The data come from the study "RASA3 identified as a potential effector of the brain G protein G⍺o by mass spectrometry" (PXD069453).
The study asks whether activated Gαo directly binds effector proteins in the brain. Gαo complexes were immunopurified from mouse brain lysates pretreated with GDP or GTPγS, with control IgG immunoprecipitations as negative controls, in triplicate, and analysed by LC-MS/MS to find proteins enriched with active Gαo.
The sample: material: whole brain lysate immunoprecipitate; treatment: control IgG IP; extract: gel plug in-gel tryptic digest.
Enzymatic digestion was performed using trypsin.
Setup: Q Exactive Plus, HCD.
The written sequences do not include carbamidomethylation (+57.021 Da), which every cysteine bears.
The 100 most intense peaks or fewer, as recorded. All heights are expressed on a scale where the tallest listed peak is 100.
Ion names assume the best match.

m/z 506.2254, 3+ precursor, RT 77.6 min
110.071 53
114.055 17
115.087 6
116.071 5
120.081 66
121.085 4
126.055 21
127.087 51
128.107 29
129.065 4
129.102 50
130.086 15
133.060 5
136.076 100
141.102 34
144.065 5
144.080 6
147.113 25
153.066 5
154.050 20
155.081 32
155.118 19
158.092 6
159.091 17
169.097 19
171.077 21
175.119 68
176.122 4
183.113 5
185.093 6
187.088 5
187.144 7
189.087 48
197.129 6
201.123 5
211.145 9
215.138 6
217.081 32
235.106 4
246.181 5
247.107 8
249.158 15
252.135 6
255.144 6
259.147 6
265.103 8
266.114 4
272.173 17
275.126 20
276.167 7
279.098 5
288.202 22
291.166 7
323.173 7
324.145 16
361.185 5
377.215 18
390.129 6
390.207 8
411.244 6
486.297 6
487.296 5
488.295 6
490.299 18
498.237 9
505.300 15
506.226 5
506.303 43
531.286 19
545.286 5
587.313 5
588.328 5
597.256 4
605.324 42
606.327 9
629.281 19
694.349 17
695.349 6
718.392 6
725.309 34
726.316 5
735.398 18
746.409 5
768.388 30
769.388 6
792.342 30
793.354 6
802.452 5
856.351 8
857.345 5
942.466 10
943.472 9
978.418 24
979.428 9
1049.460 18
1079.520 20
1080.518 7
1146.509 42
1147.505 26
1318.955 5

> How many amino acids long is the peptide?
Its length is 13 residues.

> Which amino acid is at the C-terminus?
R, that is, arginine.

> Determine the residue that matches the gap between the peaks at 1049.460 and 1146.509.
They sit 97.049 apart, and that matches proline (P) (residue mass 97.053).

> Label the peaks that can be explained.
ion	m/z
y1	175.119
y3	361.185
y4	498.237
y5	629.281
y6	792.342
y7	978.418
y8	1049.460
y9	1146.509
b2	217.081
y1-NH3	158.092
a2	189.087
precursor^3	506.226
int(GPP)	252.135
int(GPPA)	323.173
imm(H)	110.071
imm(Y)	136.076
imm(W)	159.091
y1 M+1	176.122
y7 M+1	979.428
y9 M+1	1147.505

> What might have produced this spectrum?
SEGPPAWYMHGER
Confidence in the match: confident
Runners-up: n/a

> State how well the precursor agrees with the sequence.
theoretical_mz=506.2261; error=-1.4 ppm.

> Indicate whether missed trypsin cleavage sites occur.
None.